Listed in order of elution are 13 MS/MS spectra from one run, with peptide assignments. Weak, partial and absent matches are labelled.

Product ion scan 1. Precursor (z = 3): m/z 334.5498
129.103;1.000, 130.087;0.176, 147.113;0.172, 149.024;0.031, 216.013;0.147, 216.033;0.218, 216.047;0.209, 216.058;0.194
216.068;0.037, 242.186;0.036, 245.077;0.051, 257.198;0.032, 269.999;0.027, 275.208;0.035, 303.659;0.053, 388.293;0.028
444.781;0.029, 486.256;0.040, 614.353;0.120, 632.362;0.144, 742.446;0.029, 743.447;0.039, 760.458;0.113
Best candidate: not identified

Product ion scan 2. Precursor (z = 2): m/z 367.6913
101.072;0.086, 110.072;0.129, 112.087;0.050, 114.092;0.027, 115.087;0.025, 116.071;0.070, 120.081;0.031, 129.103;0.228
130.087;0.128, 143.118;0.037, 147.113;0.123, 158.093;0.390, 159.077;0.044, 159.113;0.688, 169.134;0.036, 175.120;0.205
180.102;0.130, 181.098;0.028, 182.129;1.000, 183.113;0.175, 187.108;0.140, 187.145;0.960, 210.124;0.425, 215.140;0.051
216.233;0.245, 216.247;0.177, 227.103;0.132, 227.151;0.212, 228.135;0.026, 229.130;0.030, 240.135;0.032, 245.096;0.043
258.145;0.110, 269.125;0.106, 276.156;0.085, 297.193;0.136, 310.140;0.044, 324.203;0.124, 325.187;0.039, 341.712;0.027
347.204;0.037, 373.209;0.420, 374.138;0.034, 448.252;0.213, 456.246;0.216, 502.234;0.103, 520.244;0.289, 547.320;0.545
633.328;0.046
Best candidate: unknown

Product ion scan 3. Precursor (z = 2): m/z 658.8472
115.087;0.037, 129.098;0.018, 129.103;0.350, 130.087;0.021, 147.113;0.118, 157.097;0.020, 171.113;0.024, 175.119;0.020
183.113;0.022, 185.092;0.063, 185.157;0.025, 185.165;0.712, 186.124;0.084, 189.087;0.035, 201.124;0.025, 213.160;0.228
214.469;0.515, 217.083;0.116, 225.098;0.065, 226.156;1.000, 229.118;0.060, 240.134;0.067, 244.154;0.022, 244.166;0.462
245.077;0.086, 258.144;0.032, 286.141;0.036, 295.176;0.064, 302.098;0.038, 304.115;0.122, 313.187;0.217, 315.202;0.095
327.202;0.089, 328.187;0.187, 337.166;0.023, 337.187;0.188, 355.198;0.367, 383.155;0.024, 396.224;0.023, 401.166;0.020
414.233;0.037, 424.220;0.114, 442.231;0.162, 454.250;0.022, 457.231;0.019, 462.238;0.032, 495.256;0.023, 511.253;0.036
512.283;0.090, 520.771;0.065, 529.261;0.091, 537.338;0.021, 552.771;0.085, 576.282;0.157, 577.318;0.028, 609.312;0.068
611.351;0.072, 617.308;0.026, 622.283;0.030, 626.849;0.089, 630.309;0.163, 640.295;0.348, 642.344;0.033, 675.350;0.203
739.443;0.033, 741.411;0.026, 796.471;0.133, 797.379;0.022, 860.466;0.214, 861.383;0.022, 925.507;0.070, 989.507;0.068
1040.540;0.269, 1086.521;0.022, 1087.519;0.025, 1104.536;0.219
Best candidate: VLDEGKVNM(+15.99)APK - firm
Precursor error: -0.6 ppm
Backbone bonds with an ion: 10 of 11
Fragment assignments:
- 147.113: y1
- 244.166: y2
- 315.202: y3
- 462.238: y4
- 576.282: y5
- 675.350: y6
- 860.466: y8
- 989.507: y9
- 495.256: y9(2+)
- 1104.536: y10
- 552.771: y10(2+)
- 609.312: y11(2+)
- 213.160: b2
- 328.187: b3
- 457.231: b4
- 642.344: b6
- 741.411: b7
- 129.103: y1-18
- 130.087: y1-17
- 226.156: y2-18
- 512.283: y5-64
- 611.351: y6-64
- 739.443: y7-64
- 796.471: y8-64
- 925.507: y9-64
- 1040.540: y10-64
- 1086.521: y10-18
- 1087.519: y10-17
- 520.771: y10-64(2+)
- 577.318: y11-64(2+)
- 185.165: a2
- 626.849: precursor-64(2+)
- 302.098: int(DEG)
- 414.233: int(EGKV)

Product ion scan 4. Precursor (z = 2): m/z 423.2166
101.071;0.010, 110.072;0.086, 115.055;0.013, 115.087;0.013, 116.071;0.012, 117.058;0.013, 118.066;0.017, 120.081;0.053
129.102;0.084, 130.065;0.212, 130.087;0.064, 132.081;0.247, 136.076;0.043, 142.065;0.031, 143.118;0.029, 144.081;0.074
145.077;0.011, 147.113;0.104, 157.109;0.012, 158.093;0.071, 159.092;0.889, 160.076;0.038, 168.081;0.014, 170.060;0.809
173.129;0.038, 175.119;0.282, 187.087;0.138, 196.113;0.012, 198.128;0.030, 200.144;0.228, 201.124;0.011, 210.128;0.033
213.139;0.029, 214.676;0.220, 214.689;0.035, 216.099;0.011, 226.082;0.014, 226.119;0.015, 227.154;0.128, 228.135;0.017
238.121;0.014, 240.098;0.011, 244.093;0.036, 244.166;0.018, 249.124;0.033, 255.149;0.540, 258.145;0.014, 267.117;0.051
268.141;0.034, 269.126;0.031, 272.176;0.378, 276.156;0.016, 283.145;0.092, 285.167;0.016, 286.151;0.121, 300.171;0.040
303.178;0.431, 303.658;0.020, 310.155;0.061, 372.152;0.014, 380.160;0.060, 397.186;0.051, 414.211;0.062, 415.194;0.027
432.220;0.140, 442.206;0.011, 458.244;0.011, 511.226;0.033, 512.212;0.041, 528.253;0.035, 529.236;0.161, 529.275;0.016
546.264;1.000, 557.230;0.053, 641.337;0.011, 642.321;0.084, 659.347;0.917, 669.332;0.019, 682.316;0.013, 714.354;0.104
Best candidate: WLDAGQR - fair
Fragment assignments:
- 175.119: y1
- 303.178: y2
- 546.264: y5
- 659.347: y6
- 300.171: b2
- 415.194: b3
- 157.109: y1-18
- 158.093: y1-17
- 285.167: y2-18
- 286.151: y2-17
- 528.253: y5-18
- 529.236: y5-17
- 641.337: y6-18
- 642.321: y6-17
- 397.186: b3-18
- 272.176: a2
- 414.211: precursor-18(2+)
- 244.093: int(DAG)
- 372.152: int(DAGQ)
- 101.071: immonium Q
- 159.092: immonium W

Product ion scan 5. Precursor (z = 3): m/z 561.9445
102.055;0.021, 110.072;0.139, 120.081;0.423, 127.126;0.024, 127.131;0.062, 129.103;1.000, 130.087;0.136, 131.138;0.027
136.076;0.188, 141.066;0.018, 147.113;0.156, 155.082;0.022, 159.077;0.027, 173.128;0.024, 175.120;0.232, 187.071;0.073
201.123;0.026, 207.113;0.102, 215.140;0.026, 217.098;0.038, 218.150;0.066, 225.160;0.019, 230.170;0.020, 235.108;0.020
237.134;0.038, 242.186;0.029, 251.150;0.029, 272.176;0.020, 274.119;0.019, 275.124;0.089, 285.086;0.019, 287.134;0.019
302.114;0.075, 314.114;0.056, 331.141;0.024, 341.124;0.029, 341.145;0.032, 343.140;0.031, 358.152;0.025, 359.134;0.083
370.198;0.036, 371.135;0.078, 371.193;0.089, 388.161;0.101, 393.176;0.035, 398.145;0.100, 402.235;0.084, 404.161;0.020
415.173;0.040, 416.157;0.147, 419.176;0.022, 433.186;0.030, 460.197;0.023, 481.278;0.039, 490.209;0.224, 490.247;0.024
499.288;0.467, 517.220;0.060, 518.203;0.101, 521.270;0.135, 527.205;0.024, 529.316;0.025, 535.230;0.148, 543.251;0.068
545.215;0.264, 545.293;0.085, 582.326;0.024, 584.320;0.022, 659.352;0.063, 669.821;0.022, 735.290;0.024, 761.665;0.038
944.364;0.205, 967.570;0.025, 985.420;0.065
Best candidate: no confident match

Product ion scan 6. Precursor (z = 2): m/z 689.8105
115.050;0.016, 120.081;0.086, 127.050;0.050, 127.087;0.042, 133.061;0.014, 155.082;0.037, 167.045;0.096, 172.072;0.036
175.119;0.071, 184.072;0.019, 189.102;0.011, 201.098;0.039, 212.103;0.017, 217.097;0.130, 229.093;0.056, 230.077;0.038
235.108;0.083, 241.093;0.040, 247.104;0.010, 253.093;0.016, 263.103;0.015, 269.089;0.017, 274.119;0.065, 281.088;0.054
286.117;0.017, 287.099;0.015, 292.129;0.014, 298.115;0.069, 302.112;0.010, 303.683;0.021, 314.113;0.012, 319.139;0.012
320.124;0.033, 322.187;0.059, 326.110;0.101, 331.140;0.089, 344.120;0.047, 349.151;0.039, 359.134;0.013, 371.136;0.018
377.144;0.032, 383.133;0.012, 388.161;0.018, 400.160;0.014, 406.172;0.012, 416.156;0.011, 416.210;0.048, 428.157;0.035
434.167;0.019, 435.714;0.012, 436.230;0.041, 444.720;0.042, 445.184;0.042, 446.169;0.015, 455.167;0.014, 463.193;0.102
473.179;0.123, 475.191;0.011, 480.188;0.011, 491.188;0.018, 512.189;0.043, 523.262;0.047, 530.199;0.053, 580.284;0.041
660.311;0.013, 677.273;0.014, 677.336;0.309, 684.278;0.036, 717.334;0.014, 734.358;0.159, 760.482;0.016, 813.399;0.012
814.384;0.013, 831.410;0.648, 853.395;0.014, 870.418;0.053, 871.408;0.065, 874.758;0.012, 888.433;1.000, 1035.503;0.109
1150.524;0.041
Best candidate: unidentified

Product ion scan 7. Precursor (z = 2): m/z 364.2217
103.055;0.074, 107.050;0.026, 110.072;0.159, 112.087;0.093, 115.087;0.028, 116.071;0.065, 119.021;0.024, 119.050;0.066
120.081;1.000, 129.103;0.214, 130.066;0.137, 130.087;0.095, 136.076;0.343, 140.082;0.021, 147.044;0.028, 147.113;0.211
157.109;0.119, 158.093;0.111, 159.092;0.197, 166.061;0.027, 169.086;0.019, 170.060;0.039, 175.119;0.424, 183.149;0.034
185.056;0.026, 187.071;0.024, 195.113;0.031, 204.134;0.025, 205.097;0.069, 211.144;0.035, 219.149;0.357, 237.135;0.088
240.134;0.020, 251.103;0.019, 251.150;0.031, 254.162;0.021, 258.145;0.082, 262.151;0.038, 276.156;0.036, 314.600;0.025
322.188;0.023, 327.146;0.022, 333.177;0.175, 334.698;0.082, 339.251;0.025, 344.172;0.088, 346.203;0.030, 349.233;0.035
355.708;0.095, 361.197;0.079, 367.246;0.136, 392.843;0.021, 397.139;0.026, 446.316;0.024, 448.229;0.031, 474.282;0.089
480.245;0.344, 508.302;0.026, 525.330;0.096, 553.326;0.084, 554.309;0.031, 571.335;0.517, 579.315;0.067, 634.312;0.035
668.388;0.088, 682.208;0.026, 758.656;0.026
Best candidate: no peptide assigned

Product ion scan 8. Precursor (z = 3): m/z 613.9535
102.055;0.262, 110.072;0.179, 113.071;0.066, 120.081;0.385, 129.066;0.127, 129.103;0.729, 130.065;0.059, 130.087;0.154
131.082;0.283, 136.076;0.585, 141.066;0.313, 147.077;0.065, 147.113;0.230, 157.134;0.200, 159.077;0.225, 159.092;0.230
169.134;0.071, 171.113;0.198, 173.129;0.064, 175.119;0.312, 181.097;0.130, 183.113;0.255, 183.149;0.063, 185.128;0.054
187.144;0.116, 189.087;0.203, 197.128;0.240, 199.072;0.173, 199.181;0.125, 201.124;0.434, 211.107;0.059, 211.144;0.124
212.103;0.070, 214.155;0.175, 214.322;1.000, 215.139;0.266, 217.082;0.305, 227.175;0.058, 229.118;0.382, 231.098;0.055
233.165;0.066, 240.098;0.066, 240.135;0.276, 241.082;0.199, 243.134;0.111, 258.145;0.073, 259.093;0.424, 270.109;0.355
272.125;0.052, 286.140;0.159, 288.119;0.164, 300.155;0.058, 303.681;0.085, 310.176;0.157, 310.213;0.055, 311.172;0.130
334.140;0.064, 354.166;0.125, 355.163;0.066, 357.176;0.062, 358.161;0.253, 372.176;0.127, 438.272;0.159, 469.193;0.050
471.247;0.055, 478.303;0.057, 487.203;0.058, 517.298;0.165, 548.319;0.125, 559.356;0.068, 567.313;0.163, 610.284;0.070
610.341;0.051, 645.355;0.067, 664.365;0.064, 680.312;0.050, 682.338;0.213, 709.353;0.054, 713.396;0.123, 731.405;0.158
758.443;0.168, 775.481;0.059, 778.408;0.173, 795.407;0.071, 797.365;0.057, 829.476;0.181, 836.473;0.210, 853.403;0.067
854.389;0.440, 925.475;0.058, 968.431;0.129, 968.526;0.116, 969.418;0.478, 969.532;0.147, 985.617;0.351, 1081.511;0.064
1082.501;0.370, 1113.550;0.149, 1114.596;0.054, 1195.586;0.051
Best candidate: no confident match
Seems to contain ions of: ASEVEEILDGNDEKYK, 3+, precursor 613.63. Ions: y1 147.113, b2 159.077, b3 288.119, y2 310.176, y3 438.272, y4 567.313, y5 682.338, y7 853.403, y8 968.431, y9 1081.511

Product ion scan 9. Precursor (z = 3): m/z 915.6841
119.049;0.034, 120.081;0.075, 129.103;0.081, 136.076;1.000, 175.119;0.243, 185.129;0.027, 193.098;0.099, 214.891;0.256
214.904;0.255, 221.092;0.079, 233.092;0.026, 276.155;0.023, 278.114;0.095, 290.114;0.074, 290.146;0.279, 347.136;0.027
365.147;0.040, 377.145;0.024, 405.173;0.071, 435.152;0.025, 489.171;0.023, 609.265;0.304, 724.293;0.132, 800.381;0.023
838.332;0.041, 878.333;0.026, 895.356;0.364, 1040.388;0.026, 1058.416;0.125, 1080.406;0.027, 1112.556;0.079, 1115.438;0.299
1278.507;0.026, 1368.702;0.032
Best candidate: GSYGGFDDYGGYNNYGYGNDGFDDR - good
Precursor error: -0.7 ppm
Backbone bonds with an ion: 11 of 24
Fragment assignments:
- 175.119: y1
- 290.146: y2
- 405.173: y3
- 609.265: y5
- 724.293: y6
- 838.332: y7
- 895.356: y8
- 1058.416: y9
- 1115.438: y10
- 1278.507: y11
- 365.147: b4
- 878.333: y8-17
- 1080.406: y19-17(2+)
- 290.114: b3-18
- 347.136: b4-18
- 193.098: int(YG-28)
- 221.092: int(YG)
- 278.114: int(YN)
- 377.145: int(GGFD)
- 435.152: int(GFDD)
- 120.081: immonium F
- 136.076: immonium Y

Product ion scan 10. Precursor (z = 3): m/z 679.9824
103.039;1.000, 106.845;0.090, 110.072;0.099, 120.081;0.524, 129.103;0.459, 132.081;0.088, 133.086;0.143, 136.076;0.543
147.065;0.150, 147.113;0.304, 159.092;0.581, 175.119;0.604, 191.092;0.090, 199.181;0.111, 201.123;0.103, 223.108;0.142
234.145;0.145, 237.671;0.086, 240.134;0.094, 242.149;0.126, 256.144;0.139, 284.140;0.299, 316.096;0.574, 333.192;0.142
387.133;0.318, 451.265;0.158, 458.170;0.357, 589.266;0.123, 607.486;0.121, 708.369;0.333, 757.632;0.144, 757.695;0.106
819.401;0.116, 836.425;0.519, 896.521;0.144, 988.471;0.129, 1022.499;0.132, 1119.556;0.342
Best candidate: EGM(+15.99)AALQSDPWQQELYR - good
Precursor error: -0.4 ppm
Backbone bonds with an ion: 7 of 16
Fragment assignments:
- 175.119: y1
- 451.265: y3
- 708.369: y5
- 836.425: y6
- 1022.499: y7
- 1119.556: y8
- 589.266: b6
- 819.401: y6-17
- 316.096: b3-18
- 387.133: b4-18
- 458.170: b5-18
- 242.149: int(LQ)
- 256.144: int(PW-28)
- 284.140: int(PW)
- 136.076: immonium Y
- 159.092: immonium W

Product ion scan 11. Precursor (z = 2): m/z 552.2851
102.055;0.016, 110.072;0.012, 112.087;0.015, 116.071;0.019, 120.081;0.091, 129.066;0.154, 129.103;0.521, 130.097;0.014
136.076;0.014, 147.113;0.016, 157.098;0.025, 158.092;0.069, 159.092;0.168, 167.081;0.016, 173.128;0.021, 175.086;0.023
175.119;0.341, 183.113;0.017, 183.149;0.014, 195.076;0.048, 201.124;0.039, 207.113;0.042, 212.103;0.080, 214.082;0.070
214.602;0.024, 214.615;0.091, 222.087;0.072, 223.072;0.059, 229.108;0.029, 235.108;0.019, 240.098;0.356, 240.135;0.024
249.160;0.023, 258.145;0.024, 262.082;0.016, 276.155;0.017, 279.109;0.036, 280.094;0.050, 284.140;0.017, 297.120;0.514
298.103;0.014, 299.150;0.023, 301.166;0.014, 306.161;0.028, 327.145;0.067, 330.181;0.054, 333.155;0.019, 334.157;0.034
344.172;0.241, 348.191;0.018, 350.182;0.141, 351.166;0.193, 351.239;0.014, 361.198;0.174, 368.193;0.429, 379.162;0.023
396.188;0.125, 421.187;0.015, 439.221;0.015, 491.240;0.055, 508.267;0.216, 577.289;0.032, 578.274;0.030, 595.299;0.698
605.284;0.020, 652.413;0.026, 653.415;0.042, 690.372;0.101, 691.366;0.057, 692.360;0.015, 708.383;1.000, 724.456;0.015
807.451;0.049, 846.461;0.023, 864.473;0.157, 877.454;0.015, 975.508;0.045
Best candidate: QELKNMANR - fair
Fragment assignments:
- 175.119: y1
- 491.240: y4
- 605.284: y5
- 846.461: y7
- 975.508: y8
- 158.092: y1-17
- 240.098: b2-18
- 102.055: immonium E
- 112.087: immonium R-17

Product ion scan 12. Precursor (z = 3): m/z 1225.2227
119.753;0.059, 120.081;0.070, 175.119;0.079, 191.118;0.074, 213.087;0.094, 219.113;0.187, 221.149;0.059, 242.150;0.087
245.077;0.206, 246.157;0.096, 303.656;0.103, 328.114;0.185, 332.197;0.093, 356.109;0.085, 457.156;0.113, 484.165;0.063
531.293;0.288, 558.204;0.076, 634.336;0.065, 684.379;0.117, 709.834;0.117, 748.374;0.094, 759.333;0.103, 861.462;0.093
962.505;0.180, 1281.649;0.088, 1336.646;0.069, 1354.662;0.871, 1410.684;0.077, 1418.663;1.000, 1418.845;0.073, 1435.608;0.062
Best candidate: AFLQAILEHEEENEEEDEVPDDETLNQM(+15.99)IAR with an M+1 precursor - tentative; else AFLQAILEHEEQNMEEDEVPDDETLNQM(+15.99)IAR - speculative
Fragment assignments for the leading candidate:
- 175.119: y1
- 246.157: y2
- 634.336: y5
- 748.374: y6
- 861.462: y7
- 962.505: y8
- 1418.663: y12
- 709.834: y12(2+)
- 219.113: b2
- 332.197: b3
- 531.293: b5
- 1281.649: b11
- 1410.684: b12
- 684.379: y6-64
- 1354.662: y12-64
- 191.118: a2
- 213.087: int(PD)
- 242.150: int(LQ)
- 245.077: int(ED)
- 328.114: int(PDD)
- 457.156: int(PDDE)
- 558.204: int(PDDET)
- 120.081: immonium F

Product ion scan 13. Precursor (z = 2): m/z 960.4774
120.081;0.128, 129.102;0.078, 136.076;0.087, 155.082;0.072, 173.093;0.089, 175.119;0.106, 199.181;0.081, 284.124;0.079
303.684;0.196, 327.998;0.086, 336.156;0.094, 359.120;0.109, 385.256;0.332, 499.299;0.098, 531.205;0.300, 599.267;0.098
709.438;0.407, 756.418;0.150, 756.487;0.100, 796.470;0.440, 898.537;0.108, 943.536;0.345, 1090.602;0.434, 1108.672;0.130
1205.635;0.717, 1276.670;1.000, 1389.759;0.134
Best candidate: none found

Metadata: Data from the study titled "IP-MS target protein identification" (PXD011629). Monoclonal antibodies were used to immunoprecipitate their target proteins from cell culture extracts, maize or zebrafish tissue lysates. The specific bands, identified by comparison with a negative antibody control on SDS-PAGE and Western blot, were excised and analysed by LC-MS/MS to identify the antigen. Sample conditions: material: SDS-PAGE gel band of immunoprecipitate; treatment: immunoprecipitation with monoclonal antibody; extract: antibody pull-down, in-gel digest. The enzyme used for digestion was trypsin. Fragmented by HCD.